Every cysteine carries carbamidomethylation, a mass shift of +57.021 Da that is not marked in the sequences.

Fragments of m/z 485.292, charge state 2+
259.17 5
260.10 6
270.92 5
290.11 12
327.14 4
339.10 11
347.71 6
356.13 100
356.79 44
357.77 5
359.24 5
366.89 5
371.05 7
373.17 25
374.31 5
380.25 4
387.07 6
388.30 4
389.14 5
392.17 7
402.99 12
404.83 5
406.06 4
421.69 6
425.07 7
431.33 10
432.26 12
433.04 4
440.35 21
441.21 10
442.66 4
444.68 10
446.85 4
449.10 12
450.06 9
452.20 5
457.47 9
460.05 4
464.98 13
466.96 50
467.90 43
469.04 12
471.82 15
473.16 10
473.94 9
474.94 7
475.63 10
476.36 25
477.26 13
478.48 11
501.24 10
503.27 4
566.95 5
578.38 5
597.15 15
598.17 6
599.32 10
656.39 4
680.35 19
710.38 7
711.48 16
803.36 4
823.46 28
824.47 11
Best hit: (-17.03)-QFPLQLIK
How sure: 98%
Could also be: n/a
PTMs: cyclisation to pyroglutamate on the N-terminus
Chemical formula: C48H76N10O11
Calculated mass: 968.5695 Da
Share of listed intensity explained: 35%
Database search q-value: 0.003
Stretches of unproven order: Q1-F2
Interpreted peaks: b3 at 356.13 | b7 at 823.46 | parent-H2O++ at 476.36 | y3 at 373.17 | y6 at 711.48 | b5 at 597.15 | b3-NH3 at 339.10 | b7 M+1 at 824.47 | y4 at 501.24 | b6 at 710.38 | b5 M+1 at 598.17 | y2 at 260.10 | y3 M+1 at 374.31 | b4-NH3 at 452.20 | b2 at 259.17

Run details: The peptides result from digestion with trypsin. Fragmented by CID. Low-resolution MS/MS; allow 0.5 m/z on fragment masses.